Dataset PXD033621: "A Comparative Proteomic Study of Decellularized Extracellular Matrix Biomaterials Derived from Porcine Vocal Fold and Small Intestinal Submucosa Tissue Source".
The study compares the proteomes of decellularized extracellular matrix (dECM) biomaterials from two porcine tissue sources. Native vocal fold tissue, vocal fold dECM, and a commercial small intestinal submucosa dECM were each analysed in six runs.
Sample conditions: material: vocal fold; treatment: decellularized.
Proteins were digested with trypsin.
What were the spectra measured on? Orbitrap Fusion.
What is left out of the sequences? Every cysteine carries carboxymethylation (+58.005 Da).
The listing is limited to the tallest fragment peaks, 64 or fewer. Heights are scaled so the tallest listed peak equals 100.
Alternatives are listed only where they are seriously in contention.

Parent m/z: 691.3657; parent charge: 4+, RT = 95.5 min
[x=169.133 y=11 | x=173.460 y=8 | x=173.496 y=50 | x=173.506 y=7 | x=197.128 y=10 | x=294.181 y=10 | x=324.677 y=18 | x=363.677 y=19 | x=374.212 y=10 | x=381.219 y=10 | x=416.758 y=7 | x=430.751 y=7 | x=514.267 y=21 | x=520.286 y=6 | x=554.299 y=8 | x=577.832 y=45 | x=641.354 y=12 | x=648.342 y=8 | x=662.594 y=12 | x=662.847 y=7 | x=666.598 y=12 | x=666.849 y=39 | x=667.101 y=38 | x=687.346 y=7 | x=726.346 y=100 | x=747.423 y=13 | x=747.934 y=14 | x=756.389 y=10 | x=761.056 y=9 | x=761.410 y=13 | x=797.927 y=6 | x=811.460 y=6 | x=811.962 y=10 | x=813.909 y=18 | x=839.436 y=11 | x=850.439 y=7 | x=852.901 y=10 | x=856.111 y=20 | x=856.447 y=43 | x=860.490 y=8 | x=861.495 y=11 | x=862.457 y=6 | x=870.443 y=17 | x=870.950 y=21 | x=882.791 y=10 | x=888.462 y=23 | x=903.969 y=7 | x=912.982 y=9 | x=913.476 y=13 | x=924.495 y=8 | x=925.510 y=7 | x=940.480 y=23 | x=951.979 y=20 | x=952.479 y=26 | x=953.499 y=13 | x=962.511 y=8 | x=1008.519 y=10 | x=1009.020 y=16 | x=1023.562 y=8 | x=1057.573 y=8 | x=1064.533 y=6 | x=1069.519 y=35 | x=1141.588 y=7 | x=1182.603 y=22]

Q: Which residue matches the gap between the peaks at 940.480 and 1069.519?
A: Gap of 129.039 observed, consistent with residue mass 129.043 for glutamate (E).

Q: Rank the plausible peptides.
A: VPTAIHQLYLDSNKIETIPN[Deamidated]GYFK
Estimated probability: 98%
Lower-ranked matches: none close

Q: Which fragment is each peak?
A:
a2 169.133
b2 197.128
y2 294.181
y6(2+) 363.677
b7(2+) 374.212
b8(2+) 430.751
y4 514.267
internal PTAIH 520.286
internal PTAIHQ 648.342
y23(4+) 666.598
y6 726.346
b7 747.423
y13(2+) 756.389
y19(3+) 761.056
y14(2+) 813.909
y7 839.436
y22(3+) 856.111
y22(3+) iso1 856.447
b8 860.490
y15(2+) 870.443
y15(2+) iso1 870.950
y23(3+) 888.462
y8 940.480
y16(2+) 951.979
y16(2+) iso1 952.479
b17-H2O(2+) 953.499
b17(2+) 962.511
y17(2+) 1008.519
y17(2+) iso1 1009.020
b9 1023.562
y9 1069.519
y10 1182.603